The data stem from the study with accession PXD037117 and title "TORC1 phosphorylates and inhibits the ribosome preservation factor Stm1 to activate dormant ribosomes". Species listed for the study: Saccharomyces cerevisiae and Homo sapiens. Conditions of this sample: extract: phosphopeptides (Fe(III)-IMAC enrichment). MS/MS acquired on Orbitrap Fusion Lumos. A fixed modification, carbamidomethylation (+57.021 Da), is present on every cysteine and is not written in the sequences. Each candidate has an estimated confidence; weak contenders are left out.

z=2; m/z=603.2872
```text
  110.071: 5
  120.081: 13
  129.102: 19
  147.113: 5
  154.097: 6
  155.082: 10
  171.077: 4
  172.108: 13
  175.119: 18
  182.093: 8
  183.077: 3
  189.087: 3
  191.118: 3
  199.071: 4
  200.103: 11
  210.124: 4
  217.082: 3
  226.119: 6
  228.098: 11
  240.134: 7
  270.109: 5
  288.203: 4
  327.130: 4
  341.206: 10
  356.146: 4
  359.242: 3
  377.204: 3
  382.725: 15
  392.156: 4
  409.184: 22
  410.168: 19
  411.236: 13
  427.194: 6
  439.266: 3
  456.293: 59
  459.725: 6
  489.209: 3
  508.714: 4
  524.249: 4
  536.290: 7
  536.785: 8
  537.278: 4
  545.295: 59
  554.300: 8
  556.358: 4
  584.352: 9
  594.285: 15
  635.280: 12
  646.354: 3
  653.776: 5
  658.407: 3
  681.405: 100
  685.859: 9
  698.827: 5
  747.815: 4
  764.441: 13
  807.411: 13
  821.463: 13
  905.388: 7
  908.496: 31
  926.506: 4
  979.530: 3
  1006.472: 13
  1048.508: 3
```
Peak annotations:
175.119  y(1) +R
288.203  y(2) +L
359.242  y(3) +A
456.293  y(4) +P
584.352  y(5) +Q
681.405  y(6) +P
341.206  y(6)^2
1006.472  y(9) +SGT[Phospho]
200.103  b(2) +QA
439.266  y(4)-NH3
764.441  y(7)-H3PO4
382.725  y(7)-H3PO4^2
821.463  y(8)-H3PO4
411.236  y(8)-H3PO4^2
908.496  y(9)-H3PO4
979.530  y(10)-H3PO4
182.093  b(2)-H2O
183.077  b(2)-NH3
270.109  b(3)-NH3
327.130  b(4)-NH3
427.194  b(5)-H3PO4
524.249  b(6)-H3PO4
172.108  a(2)
554.300  precursor-H3PO4^2
594.285  precursor-H2O^2
226.119  PQ internal
Candidates:
- QASGT[Phospho]PQPALR [99%]
PTMs: phosphorylation on T5; Molecular formula: C47H81N16O19P; Calculated monoisotopic mass: 1204.5602 Da; Error: -0.3 ppm; Share of listed intensity explained: 56%; Bond coverage: 7 of 10; Measured neutral mass: 1204.560 Da; Stretches of unproven order: Q1-A2, S3-T5